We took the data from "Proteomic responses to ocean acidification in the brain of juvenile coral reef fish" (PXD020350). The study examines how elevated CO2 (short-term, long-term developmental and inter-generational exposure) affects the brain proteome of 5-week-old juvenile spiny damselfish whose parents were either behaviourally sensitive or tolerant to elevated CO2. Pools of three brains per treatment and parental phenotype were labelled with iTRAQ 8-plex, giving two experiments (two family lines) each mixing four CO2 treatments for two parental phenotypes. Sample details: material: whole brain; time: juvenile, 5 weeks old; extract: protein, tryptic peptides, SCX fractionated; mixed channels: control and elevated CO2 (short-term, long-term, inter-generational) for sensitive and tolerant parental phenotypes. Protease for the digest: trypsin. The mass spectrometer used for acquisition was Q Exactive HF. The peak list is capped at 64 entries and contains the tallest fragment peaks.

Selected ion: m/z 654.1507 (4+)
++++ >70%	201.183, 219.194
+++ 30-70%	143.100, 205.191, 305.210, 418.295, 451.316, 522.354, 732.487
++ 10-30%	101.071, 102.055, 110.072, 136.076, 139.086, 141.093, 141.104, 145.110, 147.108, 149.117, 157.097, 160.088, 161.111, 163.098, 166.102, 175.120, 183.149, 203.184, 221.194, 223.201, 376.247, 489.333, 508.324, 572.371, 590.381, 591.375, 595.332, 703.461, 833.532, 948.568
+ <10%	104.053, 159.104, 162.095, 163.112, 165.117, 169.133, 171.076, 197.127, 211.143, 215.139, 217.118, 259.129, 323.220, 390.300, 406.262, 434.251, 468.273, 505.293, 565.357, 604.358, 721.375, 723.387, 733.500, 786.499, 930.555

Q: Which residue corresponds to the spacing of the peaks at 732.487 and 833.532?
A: Spacing 101.045 -> threonine (T), residue mass 101.048.

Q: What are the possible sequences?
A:
- (+304.21)-IATLTSGLETGK(+304.21)TPIAK(+304.21) - 0.99

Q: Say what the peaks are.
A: 102.055 is imm(E), 305.210 is tag ion, 390.300 is a1, 418.295 is b1, 451.316 is y1, 489.333 is b2, 522.354 is y2, 572.371 is b3-H2O, 590.381 is b3, 591.375 is int TGK(+304.21), 703.461 is b4, 732.487 is y4, 786.499 is b5-H2O, 833.532 is y5, 930.555 is b7-H2O, 948.568 is b7

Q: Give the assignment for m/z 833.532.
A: m/z 833.532 is y5: the last 5 residues (TPIAK), charge 1+.

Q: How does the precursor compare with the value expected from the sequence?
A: That is an error of -5.5 ppm, since the calculated m/z is 654.1543.

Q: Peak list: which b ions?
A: b1, b2, b3, b4 and b7.

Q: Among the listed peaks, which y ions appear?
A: y1, y2, y4 and y5.